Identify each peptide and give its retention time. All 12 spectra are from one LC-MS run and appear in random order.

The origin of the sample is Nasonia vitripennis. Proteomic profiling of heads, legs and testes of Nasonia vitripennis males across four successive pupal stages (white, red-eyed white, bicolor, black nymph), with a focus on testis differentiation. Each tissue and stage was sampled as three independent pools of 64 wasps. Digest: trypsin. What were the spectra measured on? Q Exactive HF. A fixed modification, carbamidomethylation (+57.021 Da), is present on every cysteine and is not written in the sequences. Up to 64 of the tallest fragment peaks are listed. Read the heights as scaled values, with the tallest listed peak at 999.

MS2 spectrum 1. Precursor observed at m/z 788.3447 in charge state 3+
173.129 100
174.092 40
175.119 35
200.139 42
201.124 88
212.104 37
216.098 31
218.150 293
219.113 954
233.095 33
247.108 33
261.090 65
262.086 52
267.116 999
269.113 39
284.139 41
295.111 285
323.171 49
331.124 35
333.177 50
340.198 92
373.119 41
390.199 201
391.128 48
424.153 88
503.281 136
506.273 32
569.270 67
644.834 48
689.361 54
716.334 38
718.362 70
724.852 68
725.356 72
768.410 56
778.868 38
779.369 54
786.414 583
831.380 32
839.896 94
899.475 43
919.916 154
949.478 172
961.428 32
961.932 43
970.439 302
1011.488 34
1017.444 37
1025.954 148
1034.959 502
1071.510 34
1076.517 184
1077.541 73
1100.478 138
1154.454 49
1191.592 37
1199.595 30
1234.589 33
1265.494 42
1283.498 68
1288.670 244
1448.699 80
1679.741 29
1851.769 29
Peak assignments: 267.116: a2, 786.414: y7, 1034.959: y17++, 970.439: y16++, 218.150: y2, 295.111: b2, 1288.670: y11, 390.199: y4, 949.478: y8, 919.916: y15++, 1025.954: y17-H2O++, 1100.478: y18++, 503.281: y5, 839.896: y14++, 340.198: internal-PNK, 201.124: y2-NH3, 424.153: b3, 1448.699: y12, 725.356: y12++ 13C, 724.852: y12++, 569.270: internal-PWLGD, 261.090: internal-ME, 768.410: y7-H2O, 689.361: y6, 262.086: internal-TC, 333.177: y3, 644.834: y11++, 391.128: internal-ETC, 961.932: y16-NH3++, 200.139: y2-H2O, 373.119: internal-ETC-H2O, 284.139: internal-PW, 716.334: y12-NH3++, 212.104: internal-PN, 233.095: internal-ME-CO, 831.380: y14-NH3++, 961.428: y16-H2O++
Best match: YMETCTECPNKYPWLGDAK [secure, 99%]
Elution time: 56.2 minutes

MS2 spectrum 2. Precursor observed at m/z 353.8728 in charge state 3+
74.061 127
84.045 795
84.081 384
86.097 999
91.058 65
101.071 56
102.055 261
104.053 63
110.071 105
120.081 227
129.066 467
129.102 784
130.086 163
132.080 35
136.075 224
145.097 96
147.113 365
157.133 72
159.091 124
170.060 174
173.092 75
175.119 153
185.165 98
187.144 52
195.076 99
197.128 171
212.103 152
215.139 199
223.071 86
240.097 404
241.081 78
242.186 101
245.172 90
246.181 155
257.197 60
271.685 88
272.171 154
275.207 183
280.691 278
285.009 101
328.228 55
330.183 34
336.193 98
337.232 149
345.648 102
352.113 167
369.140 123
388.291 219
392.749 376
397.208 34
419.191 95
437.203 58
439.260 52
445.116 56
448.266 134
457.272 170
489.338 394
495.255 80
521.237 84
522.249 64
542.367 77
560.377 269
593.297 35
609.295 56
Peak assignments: 86.097: imm L/I, 84.045: imm E-H2O, 129.102: y1-H2O, 240.097: b2-H2O, 489.338: y4, 84.081: imm K-NH3, 392.749: y7-H2O++, 147.113: y1, 280.691: y5++, 560.377: y5, 102.055: a1, 388.291: y3, 215.139: internal-TL, 275.207: y2, 197.128: internal-TL-H2O, 457.272: y8-NH3++, 130.086: y1-NH3, 337.232: y6++, 74.061: y1++, 369.140: b3-H2O, 242.186: internal-LK, 145.097: internal-AT-CO, 245.172: y4++, 271.685: y5-H2O++, 241.081: b2-NH3, 542.367: y5-H2O, 173.092: internal-AT, 257.197: y2-H2O, 101.071: imm Q, 328.228: y6-H2O++, 187.144: internal-TL-CO
Best match: EQELATLKK [secure, 99%]
Elution time: 19.7 minutes

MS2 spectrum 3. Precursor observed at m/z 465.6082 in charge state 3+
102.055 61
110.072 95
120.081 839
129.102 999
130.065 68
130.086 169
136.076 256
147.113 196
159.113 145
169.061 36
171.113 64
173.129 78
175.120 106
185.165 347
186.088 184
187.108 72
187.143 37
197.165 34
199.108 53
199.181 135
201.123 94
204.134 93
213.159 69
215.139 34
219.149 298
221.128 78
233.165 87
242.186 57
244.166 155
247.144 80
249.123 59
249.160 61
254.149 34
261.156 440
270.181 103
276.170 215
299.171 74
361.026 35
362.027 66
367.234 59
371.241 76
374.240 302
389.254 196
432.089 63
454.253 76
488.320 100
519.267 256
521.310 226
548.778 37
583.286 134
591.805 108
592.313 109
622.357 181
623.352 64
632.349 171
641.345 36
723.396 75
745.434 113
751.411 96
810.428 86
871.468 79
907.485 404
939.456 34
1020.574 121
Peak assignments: 129.102: y1-H2O, 120.081: imm F, 261.156: y3, 907.485: y9, 374.240: y4, 219.149: a2, 521.310: y5, 276.170: internal-FK, 147.113: y1, 389.254: internal-FKL, 622.357: y6, 130.086: y1-NH3, 1020.574: y10, 488.320: b4, 204.134: y2, 810.428: y8, 247.144: b2, 221.128: internal-TF-CO, 454.253: y9++, 723.396: y7, 187.108: y2-NH3, 171.113: internal-IG, 249.123: internal-TF, 242.186: internal-KL
Best match: VFKLPSTTFIGGK [secure, 99%]
Elution time: 62.0 minutes

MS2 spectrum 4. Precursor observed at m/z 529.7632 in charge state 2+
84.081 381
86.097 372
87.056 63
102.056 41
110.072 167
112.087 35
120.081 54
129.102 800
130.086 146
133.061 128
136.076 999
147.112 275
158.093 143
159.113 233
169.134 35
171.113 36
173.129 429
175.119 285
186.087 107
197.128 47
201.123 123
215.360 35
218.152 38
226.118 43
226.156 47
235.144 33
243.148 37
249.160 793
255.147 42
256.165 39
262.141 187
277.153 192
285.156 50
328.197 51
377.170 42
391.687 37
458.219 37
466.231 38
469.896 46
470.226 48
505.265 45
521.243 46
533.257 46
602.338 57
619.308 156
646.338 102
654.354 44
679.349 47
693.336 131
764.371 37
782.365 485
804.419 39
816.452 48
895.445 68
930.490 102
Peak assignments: 136.076: imm Y, 129.102: y1-H2O, 249.160: a2, 782.365: y6, 84.081: imm K-NH3, 86.097: imm L/I, 147.112: y1, 277.153: b2, 262.141: y2, 619.308: y5, 130.086: y1-NH3, 895.445: y7, 87.056: imm N, 521.243: prec-NH3++, 505.265: y4, 377.170: y3, 391.687: y6++, 764.371: y6-H2O
Best match: YLYNKDDK [secure, 99%]
Elution time: 15.1 minutes

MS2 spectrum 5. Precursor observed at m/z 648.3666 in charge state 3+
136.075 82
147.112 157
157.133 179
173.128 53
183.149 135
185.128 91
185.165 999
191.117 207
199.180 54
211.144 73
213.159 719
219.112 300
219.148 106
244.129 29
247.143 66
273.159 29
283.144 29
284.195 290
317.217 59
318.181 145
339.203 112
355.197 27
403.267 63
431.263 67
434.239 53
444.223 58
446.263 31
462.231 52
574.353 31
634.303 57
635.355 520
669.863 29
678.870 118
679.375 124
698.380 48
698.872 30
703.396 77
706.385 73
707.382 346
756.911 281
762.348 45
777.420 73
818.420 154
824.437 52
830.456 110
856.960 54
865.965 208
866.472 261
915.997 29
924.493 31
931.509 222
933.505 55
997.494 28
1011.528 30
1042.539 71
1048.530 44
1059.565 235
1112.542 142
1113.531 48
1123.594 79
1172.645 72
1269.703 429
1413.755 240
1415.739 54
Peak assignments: 185.165: a2, 213.159: b2, 635.355: y11++, 1269.703: y11, 707.382: y13++, 219.112: internal-AF, 284.195: b3, 756.911: y14++, 866.472: y16++ 13C, 1413.755: y13, 1059.565: y9, 931.509: y8, 865.965: y16++, 191.117: internal-AF-CO, 147.112: y1, 818.420: y7, 318.181: internal-VAF, 183.149: internal-PI-CO, 679.375: y12++ 13C, 678.870: y12++, 339.203: internal-PIQ, 830.456: y15++, 219.148: internal-FV-CO, 703.396: y6, 211.144: internal-PI, 1172.645: y10, 1042.539: y9-NH3, 431.263: b4, 247.143: internal-FV, 403.267: a4, 317.217: y3, 856.960: y16-H2O++, 698.380: y13-H2O++, 446.263: y4, 574.353: y5, 698.872: y13-NH3++, 244.129: internal-VGS, 669.863: y12-H2O++, 355.197: internal-GSPI
Best match: IVAFVGSPIQIDEKEAVK [secure, 99%]
Elution time: 65.8 minutes

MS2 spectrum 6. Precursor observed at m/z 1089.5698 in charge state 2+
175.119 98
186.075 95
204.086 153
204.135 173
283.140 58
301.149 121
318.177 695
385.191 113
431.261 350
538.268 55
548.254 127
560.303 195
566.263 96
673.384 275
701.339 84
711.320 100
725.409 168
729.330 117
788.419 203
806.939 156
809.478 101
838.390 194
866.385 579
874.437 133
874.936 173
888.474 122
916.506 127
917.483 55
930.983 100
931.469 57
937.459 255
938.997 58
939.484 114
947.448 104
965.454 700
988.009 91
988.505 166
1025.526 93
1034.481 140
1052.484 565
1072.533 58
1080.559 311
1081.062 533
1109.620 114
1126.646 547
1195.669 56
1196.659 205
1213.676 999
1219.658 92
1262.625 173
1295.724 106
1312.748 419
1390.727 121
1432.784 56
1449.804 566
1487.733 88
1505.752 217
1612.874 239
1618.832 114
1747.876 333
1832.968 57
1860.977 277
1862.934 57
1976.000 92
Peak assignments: 1213.676: y11, 965.454: b8, 318.177: y3, 866.385: b7, 1449.804: y13, 1052.484: b9, 1126.646: y10, 1081.062: prec-NH3++, 1312.748: y12, 431.261: y4, 1747.876: b15, 1080.559: prec-H2O++, 1860.977: b16, 673.384: y6, 937.459: a8, 1612.874: y14, 1505.752: b13, 1196.659: y11-NH3, 788.419: y7, 560.303: y5, 838.390: a7, 874.936: b15++ 13C, 204.135: y2, 1262.625: b11, 725.409: y13++, 988.505: b17++ 13C, 806.939: y14++, 1034.481: b9-H2O, 874.437: b15++, 916.506: y8, 548.254: b5-H2O, 888.474: y15++, 1390.727: b12, 301.149: y3-NH3, 729.330: b6, 1109.620: y10-NH3, 1618.832: b14, 385.191: b4-H2O, 1295.724: y12-NH3, 947.448: b8-H2O, 711.320: b6-H2O, 930.983: b16++, 566.263: b5, 988.009: b17++, 1487.733: b13-H2O, 938.997: y16++, 1832.968: a16, 1432.784: y13-NH3, 1195.669: y11-H2O, 538.268: a5
Best match: MGLTYYHVSPLKDLEINGK [secure, 99%]
Elution time: 64.8 minutes

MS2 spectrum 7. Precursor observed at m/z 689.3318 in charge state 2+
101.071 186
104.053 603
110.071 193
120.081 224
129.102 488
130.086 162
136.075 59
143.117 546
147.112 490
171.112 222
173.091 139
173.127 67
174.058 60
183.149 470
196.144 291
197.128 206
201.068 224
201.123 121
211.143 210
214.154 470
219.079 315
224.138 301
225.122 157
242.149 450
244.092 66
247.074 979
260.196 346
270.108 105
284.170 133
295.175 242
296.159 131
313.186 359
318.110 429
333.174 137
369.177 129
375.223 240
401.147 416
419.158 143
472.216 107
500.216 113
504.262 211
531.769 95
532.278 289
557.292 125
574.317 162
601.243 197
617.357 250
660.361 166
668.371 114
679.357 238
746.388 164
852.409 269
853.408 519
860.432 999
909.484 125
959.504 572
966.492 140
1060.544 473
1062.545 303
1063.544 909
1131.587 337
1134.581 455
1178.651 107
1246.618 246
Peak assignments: 860.432: y7, 247.074: b2, 104.053: imm M, 959.504: y8, 147.112: y1, 129.102: y1-H2O, 1060.544: y9, 318.110: b3, 401.147: b4-H2O, 260.196: y2, 1131.587: y10, 219.079: a2, 1246.618: y11, 375.223: y3, 504.262: y4, 746.388: y6, 130.086: y1-NH3, 419.158: b4, 173.091: internal-AT, 557.292: y10-H2O++, 201.123: internal-TV, 500.216: b5-H2O, 173.127: internal-TV-CO, 244.092: internal-NE
Best match: MDATVNELEDIK [secure, 99%]
Probable second peptide in the scan: QLAPIYDQLGEK, 2+, precursor 687.87. Ions: 242.149: b2, 313.186: b3, 333.174: y3, 574.317: y5, 852.409: y7, 1062.545: y9
Elution time: 58.9 minutes

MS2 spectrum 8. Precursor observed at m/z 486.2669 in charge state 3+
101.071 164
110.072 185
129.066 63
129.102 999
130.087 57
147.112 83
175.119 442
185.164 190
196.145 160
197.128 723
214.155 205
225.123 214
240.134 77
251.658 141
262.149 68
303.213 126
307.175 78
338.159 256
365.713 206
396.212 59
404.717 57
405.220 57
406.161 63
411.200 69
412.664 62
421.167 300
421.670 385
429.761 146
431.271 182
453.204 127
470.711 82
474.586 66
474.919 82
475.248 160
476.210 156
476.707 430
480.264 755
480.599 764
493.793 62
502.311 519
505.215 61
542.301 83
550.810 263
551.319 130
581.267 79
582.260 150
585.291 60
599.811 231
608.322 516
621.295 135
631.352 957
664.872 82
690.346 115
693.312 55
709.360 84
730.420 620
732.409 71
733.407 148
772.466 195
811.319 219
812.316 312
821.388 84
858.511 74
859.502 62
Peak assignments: 631.352: y5, 480.599: prec-H2O+++ 13C, 480.264: prec-H2O+++, 730.420: y6, 502.311: y4, 608.322: y10++, 175.119: y1, 550.810: y9++, 599.811: y10-NH3++, 225.123: b2-NH3, 365.713: y6++, 214.155: a2, 431.271: y3, 101.071: a1, 429.761: y7++, 251.658: y4++, 453.204: b4-H2O, 303.213: y2, 709.360: b6-H2O, 542.301: y9-NH3++, 664.872: y11++, 581.267: b5-H2O, 307.175: y5-H2O++, 858.511: y7, 493.793: y8++, 405.220: b7-H2O++ 13C, 404.717: b7-H2O++
Best match: QLDNQKVEAQKR [secure, 99%]
Elution time: 9.3 minutes

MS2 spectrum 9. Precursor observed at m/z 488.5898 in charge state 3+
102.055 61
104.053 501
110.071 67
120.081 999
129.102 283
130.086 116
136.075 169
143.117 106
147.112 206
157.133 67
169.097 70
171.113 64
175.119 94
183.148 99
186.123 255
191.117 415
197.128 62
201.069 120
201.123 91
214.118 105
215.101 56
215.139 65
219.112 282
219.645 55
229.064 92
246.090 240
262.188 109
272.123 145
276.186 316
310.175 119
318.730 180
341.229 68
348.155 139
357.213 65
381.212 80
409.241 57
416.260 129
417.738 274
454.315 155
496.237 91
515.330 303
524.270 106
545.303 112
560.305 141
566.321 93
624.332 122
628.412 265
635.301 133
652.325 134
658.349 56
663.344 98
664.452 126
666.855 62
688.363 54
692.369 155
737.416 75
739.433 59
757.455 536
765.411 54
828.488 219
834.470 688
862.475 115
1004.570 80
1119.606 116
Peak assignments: 120.081: imm F, 834.470: y7, 104.053: imm M, 129.102: y1-H2O, 417.738: y7++, 246.090: b2, 147.112: y1, 272.123: internal-VDG, 560.305: y10++, 624.332: y5, 130.086: y1-NH3, 1119.606: y10, 229.064: b2-NH3, 496.237: y4, 381.212: y3, 1004.570: y9, 737.416: y6, 357.213: internal-LKD, 666.855: y12++, 658.349: y12-NH3++, 688.363: internal-PLKDSF
Best match: MNVDGLPLKDSFK [secure, 99%]
Elution time: 58.3 minutes

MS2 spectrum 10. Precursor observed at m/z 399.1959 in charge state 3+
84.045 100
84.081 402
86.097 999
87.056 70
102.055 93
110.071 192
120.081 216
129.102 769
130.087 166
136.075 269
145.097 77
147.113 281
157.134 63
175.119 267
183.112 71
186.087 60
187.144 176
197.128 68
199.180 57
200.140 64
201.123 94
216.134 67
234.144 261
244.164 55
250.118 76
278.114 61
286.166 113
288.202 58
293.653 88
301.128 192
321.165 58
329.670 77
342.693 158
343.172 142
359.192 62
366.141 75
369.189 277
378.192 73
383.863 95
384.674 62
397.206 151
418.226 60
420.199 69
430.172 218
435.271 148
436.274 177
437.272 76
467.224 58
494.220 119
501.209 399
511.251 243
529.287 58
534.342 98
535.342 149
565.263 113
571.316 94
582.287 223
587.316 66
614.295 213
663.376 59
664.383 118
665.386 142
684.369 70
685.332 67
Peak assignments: 86.097: imm L/I, 129.102: y1-H2O, 84.081: imm K-NH3, 501.209: b4, 147.113: y1, 136.075: imm Y, 234.144: y2, 511.251: y4, 582.287: y5, 430.172: b3, 614.295: b5, 301.128: b2, 110.071: imm H, 130.087: y1-NH3, 397.206: y3, 343.172: b6++, 494.220: y4-NH3, 565.263: y5-NH3, 84.045: imm E-H2O, 102.055: imm E, 250.118: internal-NY-CO, 87.056: imm N, 216.134: y2-H2O, 685.332: b6, 278.114: internal-NY, 186.087: internal-AN
Best match: YHEALANYSK [secure, 99%]
Elution time: 21.6 minutes

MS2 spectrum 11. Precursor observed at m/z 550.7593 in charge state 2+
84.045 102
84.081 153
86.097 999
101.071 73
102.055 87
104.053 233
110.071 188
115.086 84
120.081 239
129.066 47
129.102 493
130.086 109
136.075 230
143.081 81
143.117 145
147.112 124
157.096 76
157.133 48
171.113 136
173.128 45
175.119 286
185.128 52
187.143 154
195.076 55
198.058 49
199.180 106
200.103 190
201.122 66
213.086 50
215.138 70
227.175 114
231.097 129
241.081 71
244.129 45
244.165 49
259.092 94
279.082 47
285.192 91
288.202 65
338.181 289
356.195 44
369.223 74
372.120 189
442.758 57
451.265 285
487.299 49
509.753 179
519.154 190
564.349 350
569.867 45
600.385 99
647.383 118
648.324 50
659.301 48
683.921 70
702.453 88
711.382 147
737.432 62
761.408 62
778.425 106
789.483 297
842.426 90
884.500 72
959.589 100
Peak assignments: 86.097: imm L/I, 564.349: y4, 338.181: y2, 175.119: y1, 451.265: y3, 104.053: imm M, 136.075: imm Y, 519.154: b4-H2O, 372.120: b3-H2O, 711.382: y5, 231.097: a2, 647.383: y5-CH4SO, 227.175: internal-LL, 199.180: internal-LL-CO, 778.425: y6-CH4SO, 84.045: imm E-H2O, 259.092: b2, 842.426: y6, 102.055: a1, 241.081: b2-H2O, 279.082: internal-MM[Oxidation], 356.195: y5++
Best match: EEMM[Oxidation]LLYR [secure, 99%]
Probable second peptide in the scan: AAGLSTTIVIR, 2+, precursor 551.34. Ions: 143.081: b2, 200.103: b3, 288.202: y2, 702.453: y6, 789.483: y7, 959.589: y9
Elution time: 54.6 minutes

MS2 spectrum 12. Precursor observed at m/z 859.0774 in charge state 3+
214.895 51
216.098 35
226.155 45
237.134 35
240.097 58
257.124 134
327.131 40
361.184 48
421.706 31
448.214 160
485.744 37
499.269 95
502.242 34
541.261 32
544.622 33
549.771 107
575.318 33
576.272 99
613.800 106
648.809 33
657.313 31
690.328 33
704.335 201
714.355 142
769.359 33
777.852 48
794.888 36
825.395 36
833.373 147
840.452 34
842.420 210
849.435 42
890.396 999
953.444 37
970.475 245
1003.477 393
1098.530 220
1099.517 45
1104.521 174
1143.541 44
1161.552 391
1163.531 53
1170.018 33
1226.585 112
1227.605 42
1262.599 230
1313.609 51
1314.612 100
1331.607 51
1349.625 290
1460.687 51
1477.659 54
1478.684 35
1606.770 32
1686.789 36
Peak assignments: 890.396: y8, 1003.477: y9, 1161.552: y11, 1349.625: y13, 970.475: b8, 1262.599: y12, 1098.530: b9, 842.420: b7, 704.335: y6, 1104.521: y10, 448.214: y4, 833.373: y7, 714.355: b6, 257.124: internal-QQ, 1226.585: b10, 549.771: b9++, 613.800: b10++, 576.272: y5, 499.269: b4, 1477.659: y14, 1313.609: b11, 1331.607: y13-H2O, 1460.687: y14-NH3, 361.184: y3, 1099.517: b20-NH3++, 226.155: b2, 1143.541: y11-H2O, 953.444: b8-NH3, 485.744: b8++, 825.395: b7-NH3, 216.098: y4-NH3++, 502.242: y9++, 648.809: b11-NH3++, 541.261: b9-NH3++, 421.706: b7++, 657.313: b11++
Best match: KPCLSQQQQQSTGTLGEQQSGER [secure, 99%]
Elution time: 24.0 minutes